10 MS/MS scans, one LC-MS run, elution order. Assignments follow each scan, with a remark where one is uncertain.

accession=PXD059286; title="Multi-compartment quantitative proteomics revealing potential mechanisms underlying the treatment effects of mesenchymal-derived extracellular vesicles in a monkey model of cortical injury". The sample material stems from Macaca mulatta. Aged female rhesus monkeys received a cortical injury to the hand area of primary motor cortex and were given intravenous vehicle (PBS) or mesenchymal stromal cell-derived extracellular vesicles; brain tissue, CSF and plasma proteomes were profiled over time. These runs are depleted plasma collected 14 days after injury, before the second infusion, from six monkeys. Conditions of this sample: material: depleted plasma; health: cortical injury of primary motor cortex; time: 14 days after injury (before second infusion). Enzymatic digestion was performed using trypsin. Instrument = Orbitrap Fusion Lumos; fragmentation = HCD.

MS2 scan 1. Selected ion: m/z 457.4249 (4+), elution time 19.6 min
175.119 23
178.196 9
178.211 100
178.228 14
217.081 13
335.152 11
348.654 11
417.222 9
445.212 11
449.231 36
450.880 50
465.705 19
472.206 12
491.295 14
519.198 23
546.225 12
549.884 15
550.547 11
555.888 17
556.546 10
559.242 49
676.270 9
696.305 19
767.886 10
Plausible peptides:
1) C(+57.02)SRDC(+57.02)GC(+57.02)SFHSHC(+57.02)R selected as M+1 - 0.99
Assigned peaks: 175.119 (y1), 335.152 (y2), 348.654 (y5++), 465.705 (y7++), 472.206 (y3), 519.198 (b4), 555.888 (y13+++), 559.242 (y4), 696.305 (y5)

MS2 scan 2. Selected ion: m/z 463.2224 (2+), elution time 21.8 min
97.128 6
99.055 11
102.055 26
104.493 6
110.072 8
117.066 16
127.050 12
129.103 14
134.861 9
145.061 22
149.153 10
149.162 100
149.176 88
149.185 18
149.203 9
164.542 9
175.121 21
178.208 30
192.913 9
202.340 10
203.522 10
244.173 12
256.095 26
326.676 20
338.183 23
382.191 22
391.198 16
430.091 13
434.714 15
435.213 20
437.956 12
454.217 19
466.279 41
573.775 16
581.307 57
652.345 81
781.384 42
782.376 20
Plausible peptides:
1) GSEADKYR - 0.99
Assigned peaks: 102.055 (Imm-E), 117.066 (a2), 127.050 (b2-H2O), 145.061 (b2), 175.121 (y1), 256.095 (b3-H2O), 326.676 (y5++), 338.183 (y2), 382.191 (y6-H2O++), 391.198 (y6++), 434.714 (y7++), 454.217 (p-H2O++), 466.279 (y3), 581.307 (y4), 652.345 (y5), 781.384 (y6)

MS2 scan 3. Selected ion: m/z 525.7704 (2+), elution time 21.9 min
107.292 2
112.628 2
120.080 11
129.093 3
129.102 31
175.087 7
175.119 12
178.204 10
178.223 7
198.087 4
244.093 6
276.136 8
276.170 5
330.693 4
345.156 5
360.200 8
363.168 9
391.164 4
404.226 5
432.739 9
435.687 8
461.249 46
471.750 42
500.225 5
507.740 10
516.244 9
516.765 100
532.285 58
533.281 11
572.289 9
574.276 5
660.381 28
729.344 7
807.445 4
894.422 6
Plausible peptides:
1) EGGFKATGQR - 0.99
Assigned peaks: 120.080 (Imm-F), 175.119 (y1), 244.093 (b3), 276.170 (int FK), 330.693 (y6++), 360.200 (y3), 363.168 (a4), 391.164 (b4), 404.226 (y7++), 432.739 (y8++), 461.249 (y4), 516.765 (p-H2O++), 532.285 (y5), 572.289 (b6-H2O), 660.381 (y6), 807.445 (y7)

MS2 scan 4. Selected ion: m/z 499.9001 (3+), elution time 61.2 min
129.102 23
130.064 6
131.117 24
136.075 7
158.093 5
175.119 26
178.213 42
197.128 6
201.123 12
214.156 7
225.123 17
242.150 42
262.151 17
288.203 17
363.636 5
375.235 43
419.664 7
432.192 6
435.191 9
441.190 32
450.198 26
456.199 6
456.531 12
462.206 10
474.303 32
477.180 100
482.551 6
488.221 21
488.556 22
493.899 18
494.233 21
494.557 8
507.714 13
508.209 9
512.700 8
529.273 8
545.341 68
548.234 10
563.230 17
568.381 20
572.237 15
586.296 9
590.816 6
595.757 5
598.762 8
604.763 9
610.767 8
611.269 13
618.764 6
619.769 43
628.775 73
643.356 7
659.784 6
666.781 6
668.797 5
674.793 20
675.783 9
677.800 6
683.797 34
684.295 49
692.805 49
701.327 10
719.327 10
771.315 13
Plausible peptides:
1) IQIEDGSGDAVLSR plus a calcium ion in place of two protons (+37.947 Da), site not determined - 0.90
Assigned peaks: 158.093 (y1-NH3), 175.119 (y1), 201.123 (int LS), 214.156 (a2), 225.123 (b2-NH3), 242.150 (b2), 262.151 (y2), 375.235 (y3), 441.190 (y9-H2O++), 450.198 (y9++), 462.206 (y13+++), 474.303 (y4), 493.899 (p-H2O+++), 494.233 (p-H2O+++ M+1), 507.714 (y10++), 545.341 (y5), 563.230 (y11-H2O++), 572.237 (y11++), 619.769 (y12-H2O++), 628.775 (y12++), 683.797 (y13-H2O++), 684.295 (y13-NH3++), 692.805 (y13++)

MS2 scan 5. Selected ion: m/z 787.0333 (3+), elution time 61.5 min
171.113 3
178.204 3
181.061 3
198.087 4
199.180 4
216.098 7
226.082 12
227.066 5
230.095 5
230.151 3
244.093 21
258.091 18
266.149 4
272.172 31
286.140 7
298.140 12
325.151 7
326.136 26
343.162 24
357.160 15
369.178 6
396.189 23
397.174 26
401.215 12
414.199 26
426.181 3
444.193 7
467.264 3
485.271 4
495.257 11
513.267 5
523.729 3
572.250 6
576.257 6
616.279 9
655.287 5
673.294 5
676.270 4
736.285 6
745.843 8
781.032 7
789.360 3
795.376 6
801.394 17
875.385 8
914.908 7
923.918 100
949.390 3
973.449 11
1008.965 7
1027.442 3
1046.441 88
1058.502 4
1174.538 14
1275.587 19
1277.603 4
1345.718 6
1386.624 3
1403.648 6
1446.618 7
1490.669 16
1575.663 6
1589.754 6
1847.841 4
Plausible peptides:
1) QEINAAVEHAENPC(+57.02)HKEEPR selected as M+1 - 0.30
Assigned peaks: 272.172 (y2), 401.215 (y3), 781.032 (p-NH3+++), 914.908 (b16++), 1174.538 (b11-H2O), 1386.624 (b13-NH3), 1403.648 (b13)

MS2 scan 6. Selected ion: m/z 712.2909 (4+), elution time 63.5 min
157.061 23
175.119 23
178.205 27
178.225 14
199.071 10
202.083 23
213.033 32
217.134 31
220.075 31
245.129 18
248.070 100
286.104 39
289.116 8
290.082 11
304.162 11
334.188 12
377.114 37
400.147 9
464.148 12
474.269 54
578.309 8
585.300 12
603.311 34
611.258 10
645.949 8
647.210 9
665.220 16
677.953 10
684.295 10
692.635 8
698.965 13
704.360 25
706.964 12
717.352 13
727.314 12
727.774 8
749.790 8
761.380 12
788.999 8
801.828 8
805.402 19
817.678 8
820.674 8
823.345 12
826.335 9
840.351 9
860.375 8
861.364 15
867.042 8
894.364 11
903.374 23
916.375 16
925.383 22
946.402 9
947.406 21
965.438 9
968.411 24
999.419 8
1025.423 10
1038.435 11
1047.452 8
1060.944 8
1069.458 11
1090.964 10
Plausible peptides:
1) SC(+57.02)ESNSPFPVHPGTAEC(+57.02)C(+57.02)TTEGLER with an aluminium ion in place of three protons (+23.958 Da); the site is not settled - 0.40
Assigned peaks: 175.119 (y1), 220.075 (a2), 248.070 (b2), 289.116 (int SNS), 304.162 (y2), 334.188 (int PVH), 377.114 (b3), 464.148 (b4), 474.269 (y4), 578.309 (int PFPVH), 585.300 (y5-H2O), 603.311 (y5), 647.210 (b6-H2O), 665.220 (b6), 704.360 (y6), 805.402 (y7), 965.438 (y8)

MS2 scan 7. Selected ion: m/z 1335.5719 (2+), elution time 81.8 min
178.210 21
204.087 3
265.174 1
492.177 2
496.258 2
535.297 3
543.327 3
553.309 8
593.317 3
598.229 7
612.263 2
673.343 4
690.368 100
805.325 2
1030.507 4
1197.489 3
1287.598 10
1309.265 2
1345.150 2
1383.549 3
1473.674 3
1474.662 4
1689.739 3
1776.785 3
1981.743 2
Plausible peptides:
1) MSTGMDSLASTDWPC(+57.02)PQDPPPSRH - 0.90
Assigned peaks: 496.258 (y4), 535.297 (int PPPSR), 593.317 (y5), 598.229 (int PC(+57.02)PQD), 673.343 (y6-NH3), 690.368 (y6), 805.325 (b8-H2O), 1030.507 (y9), 1197.489 (b12), 1287.598 (y11), 1383.549 (b13), 1473.674 (y12), 1689.739 (y14), 1776.785 (y15)

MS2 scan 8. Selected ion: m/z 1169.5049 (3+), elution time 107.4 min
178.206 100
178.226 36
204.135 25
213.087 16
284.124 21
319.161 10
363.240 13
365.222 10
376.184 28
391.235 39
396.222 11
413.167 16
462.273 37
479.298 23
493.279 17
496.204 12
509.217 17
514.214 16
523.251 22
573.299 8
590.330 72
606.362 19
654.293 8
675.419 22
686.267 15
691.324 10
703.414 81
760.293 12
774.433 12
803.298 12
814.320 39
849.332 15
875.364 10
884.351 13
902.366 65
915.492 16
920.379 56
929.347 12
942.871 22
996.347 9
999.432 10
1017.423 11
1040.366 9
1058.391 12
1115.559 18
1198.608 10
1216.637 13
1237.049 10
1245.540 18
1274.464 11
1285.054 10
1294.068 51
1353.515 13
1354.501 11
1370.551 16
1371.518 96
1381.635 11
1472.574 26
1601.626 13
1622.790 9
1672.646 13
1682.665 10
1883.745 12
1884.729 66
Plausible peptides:
1) C(+57.02)SGTEGSVAAPPPVAQLPDAETPSEEDC(+57.02)MFGN(+0.98)GK - 0.99
Assigned peaks: 204.135 (y2), 213.087 (int PD), 284.124 (int PDA), 319.161 (y3), 376.184 (y4), 391.235 (int PPPV), 396.222 (int PVAQ), 413.167 (int PDAE), 462.273 (int PPPVA), 493.279 (int PPVAQ), 514.214 (int PDAET), 523.251 (y5), 590.330 (int PPPVAQ), 606.362 (int PPVAQL), 654.293 (y6), 686.267 (y12++), 760.293 (b8-H2O), 814.320 (y7), 849.332 (b9), 902.366 (b10-H2O), 920.379 (b10), 929.347 (y8), 942.871 (y17++), 999.432 (b11-H2O), 1017.423 (b11), 1040.366 (y9-H2O), 1058.391 (y9), 1245.540 (y23++), 1274.464 (y11), 1285.054 (y24-H2O++), 1294.068 (y24++), 1353.515 (y12-H2O), 1354.501 (y12-NH3), 1371.518 (y12), 1381.635 (b15), 1472.574 (y13), 1601.626 (y14), 1622.790 (b17), 1672.646 (y15), 1884.729 (y17)

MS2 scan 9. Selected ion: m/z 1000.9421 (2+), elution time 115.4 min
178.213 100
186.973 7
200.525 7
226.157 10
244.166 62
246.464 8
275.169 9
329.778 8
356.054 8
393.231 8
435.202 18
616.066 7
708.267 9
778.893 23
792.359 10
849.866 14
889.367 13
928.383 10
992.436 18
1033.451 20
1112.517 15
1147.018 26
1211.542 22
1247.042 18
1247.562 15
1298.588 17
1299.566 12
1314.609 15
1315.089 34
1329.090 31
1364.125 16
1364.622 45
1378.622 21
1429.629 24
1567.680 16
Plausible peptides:
1) C(+39.99)GEDLRWLVGEMHC(+57.02)QK - 0.35
Assigned peaks: 275.169 (y2), 435.202 (y3), 778.893 (y12++), 889.367 (y7), 992.436 (p-NH3++), 1112.517 (b9), 1298.588 (b11), 1429.629 (b12)

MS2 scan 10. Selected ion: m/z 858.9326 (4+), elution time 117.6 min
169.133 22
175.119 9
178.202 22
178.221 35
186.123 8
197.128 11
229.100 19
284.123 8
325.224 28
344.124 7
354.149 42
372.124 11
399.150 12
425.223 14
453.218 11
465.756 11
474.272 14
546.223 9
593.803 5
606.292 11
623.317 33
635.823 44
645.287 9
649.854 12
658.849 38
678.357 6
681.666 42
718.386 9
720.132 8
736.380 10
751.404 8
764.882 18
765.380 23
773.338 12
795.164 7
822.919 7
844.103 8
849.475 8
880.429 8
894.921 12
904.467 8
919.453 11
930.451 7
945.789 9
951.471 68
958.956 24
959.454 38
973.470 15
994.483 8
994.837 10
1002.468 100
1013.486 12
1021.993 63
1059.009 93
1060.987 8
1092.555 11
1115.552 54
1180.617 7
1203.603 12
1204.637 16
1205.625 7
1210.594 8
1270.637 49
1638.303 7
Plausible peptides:
1) C(+39.99)LPVKPPENGKIISGAMEPDREYYFGQVVR - 0.40
Assigned peaks: 169.133 (int PV-CO), 175.119 (y1), 186.123 (int GK), 197.128 (int PV), 229.100 (a2), 325.224 (int PVK), 354.149 (b3), 425.223 (a4), 453.218 (b4), 593.803 (b11-NH3++), 623.317 (int PPENGK), 649.854 (b12-H2O++), 658.849 (b12++), 678.357 (b6), 764.882 (y12++), 765.380 (y12++ M+1), 894.921 (y14++), 904.467 (b8), 930.451 (y15++), 951.471 (y25+++), 958.956 (y16++), 959.454 (y16++ M+1), 1002.468 (y17++), 1059.009 (b20++), 1115.552 (y19++), 1203.603 (b11)